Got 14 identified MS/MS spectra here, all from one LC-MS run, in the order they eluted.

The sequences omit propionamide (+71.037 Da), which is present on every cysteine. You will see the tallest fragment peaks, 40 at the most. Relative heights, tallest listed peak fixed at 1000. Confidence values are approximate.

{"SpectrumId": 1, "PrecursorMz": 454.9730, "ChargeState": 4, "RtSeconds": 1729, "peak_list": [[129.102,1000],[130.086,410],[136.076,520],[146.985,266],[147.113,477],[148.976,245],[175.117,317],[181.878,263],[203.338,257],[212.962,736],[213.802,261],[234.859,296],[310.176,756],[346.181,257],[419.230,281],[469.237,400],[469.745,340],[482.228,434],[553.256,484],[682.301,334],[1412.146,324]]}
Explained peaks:
147.113	y1 +K
310.176	y2 +Y
482.228	y4 +GD
553.256	y5 +A
682.301	y6 +E
469.237	b9^2+
129.102	y1-H2O
130.086	y1-NH3
346.181	b7-H2O^2+
136.076	Y immonium
Peptide call: KADGVHTVEPTEAGDYK
Probability: 0.90
Protein match: Transmembrane emp24 domain-containing protein 1 (TMED1, Q2TBK5) | Residues whose order the peaks leave open: K1-E9, P10-T11, G14-D15

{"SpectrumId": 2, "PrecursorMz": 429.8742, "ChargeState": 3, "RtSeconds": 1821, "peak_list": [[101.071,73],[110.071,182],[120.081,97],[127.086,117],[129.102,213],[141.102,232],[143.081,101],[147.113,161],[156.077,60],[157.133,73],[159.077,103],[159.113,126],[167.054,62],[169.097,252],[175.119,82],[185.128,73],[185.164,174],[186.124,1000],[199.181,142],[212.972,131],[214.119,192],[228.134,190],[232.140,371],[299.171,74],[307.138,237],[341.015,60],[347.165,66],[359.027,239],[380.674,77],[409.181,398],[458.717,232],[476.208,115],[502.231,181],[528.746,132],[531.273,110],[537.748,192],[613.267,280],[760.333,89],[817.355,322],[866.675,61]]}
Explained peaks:
175.119	y1 +R
232.140	y2 +G
347.165	y3 +D
476.208	y4 +E
613.267	y5 +H
307.138	y5^2+
760.333	y6 +F
380.674	y6^2+
817.355	y7 +G
409.181	y7^2+
458.717	y8^2+ +V
502.231	y9^2+ +S
537.748	y10^2+ +A
214.119	b2 +NV
528.746	b10^2+
186.124	a2
159.077	AS internal
110.071	H immonium
120.081	F immonium
Peptide call: NVASVGFHEDGR
Probability: 0.99
Protein match: Target of rapamycin complex subunit LST8 (MLST8, Q17QU5) | Residues whose order the peaks leave open: N1-V2

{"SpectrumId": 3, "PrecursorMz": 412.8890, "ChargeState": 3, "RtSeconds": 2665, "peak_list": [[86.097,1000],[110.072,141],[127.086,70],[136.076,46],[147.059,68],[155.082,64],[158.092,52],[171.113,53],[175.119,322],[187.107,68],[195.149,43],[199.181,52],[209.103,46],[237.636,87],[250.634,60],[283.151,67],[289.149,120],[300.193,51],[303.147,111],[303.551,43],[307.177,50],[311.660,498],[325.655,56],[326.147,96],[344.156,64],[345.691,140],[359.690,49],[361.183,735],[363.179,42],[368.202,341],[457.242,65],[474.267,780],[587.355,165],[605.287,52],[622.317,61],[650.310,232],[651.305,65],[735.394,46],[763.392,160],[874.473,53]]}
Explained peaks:
175.119	y1 +R
361.183	y3 +GE
474.267	y4 +L
237.636	y4^2+
587.355	y5 +L
874.473	y7 +CL
155.082	b2 +GP
363.179	b4 +AH
650.310	b6 +CL
325.655	b6^2+
763.392	b7 +L
158.092	y1-NH3
344.156	y3-NH3
457.242	y4-NH3
127.086	a2
622.317	a6
735.394	a7
171.113	LG internal
209.103	AH internal
86.097	L/I immonium
110.072	H immonium
Peptide call: GPAHCLLLGER
Probability: 0.99
Protein match: Nicotinate-nucleotide pyrophosphorylase [carboxylating] (QPRT, Q3T063) | Residues whose order the peaks leave open: G1-P2, A3-H4, C5-L6, G9-E10

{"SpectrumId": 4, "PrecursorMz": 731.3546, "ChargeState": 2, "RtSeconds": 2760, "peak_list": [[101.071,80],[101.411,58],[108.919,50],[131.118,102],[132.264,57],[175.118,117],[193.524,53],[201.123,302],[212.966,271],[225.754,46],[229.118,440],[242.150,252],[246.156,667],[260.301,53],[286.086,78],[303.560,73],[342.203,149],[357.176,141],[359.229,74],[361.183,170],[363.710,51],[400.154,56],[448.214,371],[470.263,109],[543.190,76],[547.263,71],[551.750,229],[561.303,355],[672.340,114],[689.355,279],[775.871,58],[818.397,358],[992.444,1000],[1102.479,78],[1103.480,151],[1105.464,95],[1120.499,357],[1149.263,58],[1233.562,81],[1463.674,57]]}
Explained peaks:
175.118	y1 +R
246.156	y2 +A
361.183	y3 +D
448.214	y4 +S
561.303	y5 +L
689.355	y6 +Q
818.397	y7 +E
992.444	y8 +C
1120.499	y9 +Q
229.118	b2 +LD
342.203	b3 +I
470.263	b4 +Q
1102.479	y9-H2O
1103.480	y9-NH3
551.750	y9-H2O^2+
201.123	a2
242.150	IQ internal
357.176	DIQ internal
101.071	Q immonium
Peptide call: LDIQCEQLSDAR
Probability: 0.99
Protein match: Ribonuclease inhibitor (RNH1, A0AAA9SSX1) | Residues whose order the peaks leave open: L1-D2

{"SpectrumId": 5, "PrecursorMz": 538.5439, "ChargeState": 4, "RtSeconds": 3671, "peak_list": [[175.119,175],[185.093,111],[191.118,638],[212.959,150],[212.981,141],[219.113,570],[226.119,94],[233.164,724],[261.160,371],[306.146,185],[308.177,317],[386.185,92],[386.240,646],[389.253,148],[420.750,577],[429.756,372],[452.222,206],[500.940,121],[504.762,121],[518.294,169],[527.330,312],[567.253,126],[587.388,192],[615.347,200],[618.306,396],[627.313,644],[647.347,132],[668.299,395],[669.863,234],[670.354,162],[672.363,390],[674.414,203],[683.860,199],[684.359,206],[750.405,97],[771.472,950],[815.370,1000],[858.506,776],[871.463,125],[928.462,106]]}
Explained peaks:
175.119	y1 +R
389.253	y3 +TL
518.294	y4 +E
615.347	y5 +P
308.177	y5^2+
672.363	y6 +G
871.463	b8
504.762	b9^2+ +H
627.313	b12^2+ +TSG
683.860	b13^2+ +I
618.306	b12-H2O^2+
684.359	b13^2+ isotope
Peptide call: RQVSASELHTSGILGPETLR
Probability: 0.90
Protein match: Epiplakin 1 (EPPK1, A0A3Q1LMV9) | Residues whose order the peaks leave open: R1-L8, T10-G12, T18-L19

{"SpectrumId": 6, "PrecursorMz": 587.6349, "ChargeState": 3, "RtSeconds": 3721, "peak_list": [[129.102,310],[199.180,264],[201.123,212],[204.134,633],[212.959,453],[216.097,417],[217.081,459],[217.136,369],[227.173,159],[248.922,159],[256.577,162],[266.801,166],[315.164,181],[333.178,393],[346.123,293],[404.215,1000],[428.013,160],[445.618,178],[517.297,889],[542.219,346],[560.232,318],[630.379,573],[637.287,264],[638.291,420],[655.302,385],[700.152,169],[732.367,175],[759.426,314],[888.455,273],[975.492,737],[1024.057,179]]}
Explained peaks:
204.134	y2 +GK
333.178	y3 +E
404.215	y4 +A
517.297	y5 +I
630.379	y6 +L
759.426	y7 +E
888.455	y8 +E
975.492	y9 +S
216.097	b2 +NT
560.232	b5 +EQS
129.102	y1-H2O
315.164	y3-H2O
542.219	b5-H2O
655.302	b6-H2O
199.180	II-CO internal
201.123	SI internal
217.081	SE internal
227.173	II internal
346.123	SEE internal
Peptide call: NTEQSIISEELIAEGK
Probability: 0.99
Protein match: Nudix hydrolase 5 (NUDT5, A0AAA9TPZ1) | Residues whose order the peaks leave open: N1-T2, E3-S5, G15-K16

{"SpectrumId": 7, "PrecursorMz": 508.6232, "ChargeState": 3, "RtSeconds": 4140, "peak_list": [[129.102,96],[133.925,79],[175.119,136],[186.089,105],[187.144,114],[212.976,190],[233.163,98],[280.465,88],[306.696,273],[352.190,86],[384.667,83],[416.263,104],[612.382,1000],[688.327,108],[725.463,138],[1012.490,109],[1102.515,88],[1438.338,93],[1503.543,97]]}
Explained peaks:
175.119	y1 +R
416.263	y3 +LQ
612.382	y5 +PV
306.696	y5^2+
725.463	y6 +I
186.089	b2 +GQ
Peptide call: GQSADGVAIIPVLQR
Probability: 0.90
Protein match: Nudix hydrolase 5 (NUDT5, A0AAA9TPZ1) | Residues whose order the peaks leave open: G1-Q2, S3-I9, P11-V12, L13-Q14

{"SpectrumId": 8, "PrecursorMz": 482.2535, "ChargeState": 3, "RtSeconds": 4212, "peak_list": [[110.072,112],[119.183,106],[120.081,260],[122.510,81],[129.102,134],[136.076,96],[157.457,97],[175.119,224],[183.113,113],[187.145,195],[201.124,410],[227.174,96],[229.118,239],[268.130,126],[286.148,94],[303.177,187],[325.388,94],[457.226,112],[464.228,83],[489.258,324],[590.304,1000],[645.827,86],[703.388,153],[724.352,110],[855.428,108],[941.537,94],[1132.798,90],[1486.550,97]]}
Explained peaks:
175.119	y1 +R
303.177	y2 +Q
489.258	y3 +W
590.304	y4 +T
703.388	y5 +I
229.118	b2 +LD
457.226	b4 +ID
286.148	y2-NH3
724.352	b7-H2O
201.124	a2
Peptide call: LDIDPSTITWQR
Probability: 0.99
Protein match: Monofunctional C1-tetrahydrofolate synthase, mitochondrial (MTHFD1L, Q0VCR7) | Residues whose order the peaks leave open: L1-D2, I3-D4, P5-T7

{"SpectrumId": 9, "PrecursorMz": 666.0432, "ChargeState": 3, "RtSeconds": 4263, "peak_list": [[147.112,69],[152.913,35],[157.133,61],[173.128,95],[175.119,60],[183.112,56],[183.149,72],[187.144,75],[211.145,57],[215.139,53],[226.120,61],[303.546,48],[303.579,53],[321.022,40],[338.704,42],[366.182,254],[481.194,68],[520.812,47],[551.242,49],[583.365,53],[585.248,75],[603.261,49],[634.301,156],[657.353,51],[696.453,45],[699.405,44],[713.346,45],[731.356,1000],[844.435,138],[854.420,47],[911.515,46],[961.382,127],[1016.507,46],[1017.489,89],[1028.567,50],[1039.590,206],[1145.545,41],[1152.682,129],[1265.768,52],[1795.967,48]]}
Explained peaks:
147.112	y1 +K
634.301	y6
731.356	y7 +P
366.182	y7^2+
844.435	y8 +L
1028.567	y10 +AL
583.365	b5
696.453	b6 +I
1039.590	b10
1152.682	b11 +L
1265.768	b12 +L
713.346	y7-H2O
183.149	PL-CO internal
211.145	PL internal
585.248	PPTSSD internal
Peptide call: KPLMLIGSQALLPPTSSDK
Probability: 0.90
Protein match: 2-hydroxyacyl-CoA lyase 2 (ILVBL, A6QQT9) | Residues whose order the peaks leave open: K1-L5, G7-Q9, P14-D18

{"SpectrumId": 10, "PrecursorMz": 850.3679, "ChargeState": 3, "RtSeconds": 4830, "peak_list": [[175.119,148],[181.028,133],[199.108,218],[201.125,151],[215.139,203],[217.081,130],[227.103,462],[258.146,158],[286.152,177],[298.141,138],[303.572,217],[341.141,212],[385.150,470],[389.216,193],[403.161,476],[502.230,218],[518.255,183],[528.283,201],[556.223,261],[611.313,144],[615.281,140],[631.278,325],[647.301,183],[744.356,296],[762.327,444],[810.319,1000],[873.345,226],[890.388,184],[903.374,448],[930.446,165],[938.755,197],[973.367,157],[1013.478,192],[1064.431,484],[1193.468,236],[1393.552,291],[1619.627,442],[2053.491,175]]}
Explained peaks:
389.216	y3 +NQK
518.255	y4 +E
647.301	y5 +E
762.327	y6 +D
890.388	y7 +Q
1064.431	y8 +C
1193.468	y9 +E
1393.552	y11 +AE
1619.627	y13 +PE
810.319	y13^2+
903.374	y14^2+ +W
217.081	b2 +DT
403.161	b3 +W
502.230	b4 +V
631.278	b5 +E
744.356	b6 +L
930.446	b7 +W
258.146	y2-NH3
873.345	y7-NH3
385.150	b3-H2O
199.108	PE-CO internal
227.103	PE internal
298.141	PEA internal
528.283	WVEL internal
556.223	PEAEE internal
Peptide call: DTWVELWPEAEECQDEENQK
Probability: 0.99
Protein match: Complement C3 (C3, Q2UVX4) | Residues whose order the peaks leave open: D1-T2, P8-E9, A10-E11, N18-K20

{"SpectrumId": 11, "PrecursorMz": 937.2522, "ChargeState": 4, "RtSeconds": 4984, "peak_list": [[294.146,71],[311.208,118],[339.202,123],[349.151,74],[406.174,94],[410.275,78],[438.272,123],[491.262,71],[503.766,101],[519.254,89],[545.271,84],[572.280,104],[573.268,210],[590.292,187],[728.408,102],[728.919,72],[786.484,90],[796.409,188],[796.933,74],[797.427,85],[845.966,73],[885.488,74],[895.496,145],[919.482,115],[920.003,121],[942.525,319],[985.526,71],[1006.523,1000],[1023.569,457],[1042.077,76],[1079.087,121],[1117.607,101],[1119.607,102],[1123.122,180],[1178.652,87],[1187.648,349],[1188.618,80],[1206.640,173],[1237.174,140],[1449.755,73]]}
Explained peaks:
294.146	y2 +M[Oxidation]K
1006.523	y10
503.766	y10^2+
1119.607	y11 +L
1206.640	y12 +S
349.151	b3 +NSF
406.174	b4 +G
519.254	b5 +L
590.292	b6 +A
985.526	b20^2+
942.525	y10-CH4SO
1188.618	y12-H2O
1079.087	y21-H2O^2+
572.280	b6-H2O
573.268	b6-NH3
491.262	a5
339.202	PLQ internal
438.272	PLQV internal
Peptide call: NSFGLAPAAPLQVHAPLSPTQTVEISLPLSTAGSVM[Oxidation]K
Probability: 0.90
Protein match: AP complex subunit beta (AP1B1, A0AAA9T8P4) | Residues whose order the peaks leave open: N1-F3, P7-T20, Q21-I25, P28-V35, M36-K37

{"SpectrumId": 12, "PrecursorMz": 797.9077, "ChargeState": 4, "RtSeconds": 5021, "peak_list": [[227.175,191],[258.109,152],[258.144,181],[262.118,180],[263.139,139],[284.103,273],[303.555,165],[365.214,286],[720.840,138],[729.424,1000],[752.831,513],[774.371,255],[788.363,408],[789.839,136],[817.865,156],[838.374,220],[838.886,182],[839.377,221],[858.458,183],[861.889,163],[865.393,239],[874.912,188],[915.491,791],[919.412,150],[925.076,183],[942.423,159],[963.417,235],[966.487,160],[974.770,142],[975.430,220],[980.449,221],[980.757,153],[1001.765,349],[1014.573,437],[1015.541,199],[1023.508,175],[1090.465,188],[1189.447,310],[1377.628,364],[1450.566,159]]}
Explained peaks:
729.424	y7
365.214	y7^2+
858.458	y8 +E
915.491	y9 +G
227.175	b2 +IL
1377.628	b12
774.371	b14^2+ +IG
838.886	b15^2+ +E
865.393	b16-H2O^2+
258.109	GEA internal
258.144	VAS internal
Peptide call: ILTVEDHYYEGGIGEAVASAVVGEPGVTVTR
Probability: 0.90
Protein match: Transketolase (TKT, Q6B855) | Residues whose order the peaks leave open: T3-G12, I13-G14, A16-V22, P25-R31

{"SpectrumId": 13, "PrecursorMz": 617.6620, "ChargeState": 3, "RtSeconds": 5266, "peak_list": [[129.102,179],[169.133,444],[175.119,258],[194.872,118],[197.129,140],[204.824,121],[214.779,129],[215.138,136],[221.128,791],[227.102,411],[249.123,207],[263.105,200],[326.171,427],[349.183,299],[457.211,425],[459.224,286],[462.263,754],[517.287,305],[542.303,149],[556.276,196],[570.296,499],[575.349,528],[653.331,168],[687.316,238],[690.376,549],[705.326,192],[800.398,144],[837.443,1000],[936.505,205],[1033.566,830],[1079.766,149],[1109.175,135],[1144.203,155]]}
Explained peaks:
175.119	y1 +R
349.183	y3 +SS
462.263	y4 +L
575.349	y5 +I
690.376	y6 +D
837.443	y7 +F
936.505	y8 +V
1033.566	y9 +P
517.287	y9^2+
249.123	b2 +TF
705.326	b6
457.211	b4-H2O
556.276	b5-H2O
687.316	b6-H2O
800.398	b7-H2O
221.128	a2
169.133	PV-CO internal
197.129	PV internal
227.102	PE internal
326.171	PEV internal
459.224	PVFD internal
570.296	PEVMI internal
Peptide call: TFPEVMIPVFDILSSR
Probability: 0.99
Protein match: Ubiquitin conjugation factor E4 A (UBE4A, A5PKG6) | Residues whose order the peaks leave open: T1-F2, P3-M6

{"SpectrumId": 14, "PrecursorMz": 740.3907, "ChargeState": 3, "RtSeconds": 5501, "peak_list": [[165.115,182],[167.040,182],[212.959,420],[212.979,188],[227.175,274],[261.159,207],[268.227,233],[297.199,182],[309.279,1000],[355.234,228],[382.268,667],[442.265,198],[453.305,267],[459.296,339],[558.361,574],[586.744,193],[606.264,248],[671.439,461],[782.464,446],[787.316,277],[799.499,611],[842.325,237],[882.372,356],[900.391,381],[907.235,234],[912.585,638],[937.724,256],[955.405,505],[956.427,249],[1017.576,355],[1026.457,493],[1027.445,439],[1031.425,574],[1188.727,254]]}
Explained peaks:
459.296	y4
558.361	y5 +V
671.439	y6 +L
799.499	y7 +Q
912.585	y8 +L
1188.727	y10 +YL
787.316	b7
900.391	b8 +L
1031.425	b9 +M
442.265	y4-NH3
782.464	y7-NH3
882.372	b8-H2O
227.175	LL internal
355.234	LLQ internal
Peptide call: QADDEDLLMYLLQLVQALK
Probability: 0.90
Protein match: Phosphatidylinositol 3-kinase catalytic subunit type 3 (PIK3C3, A5PJQ9) | Residues whose order the peaks leave open: Q1-L7, Y10-L11, Q16-K19

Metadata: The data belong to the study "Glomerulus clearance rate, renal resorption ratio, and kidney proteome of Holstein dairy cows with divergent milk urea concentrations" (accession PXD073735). Species of origin: Bos taurus. Experimental condition: strain: German Holstein; material: kidney cortex and medulla; medium: total mixed ration, 15% crude protein. The peptides come from proteins digested with trypsin. What were the spectra measured on? Q Exactive HF.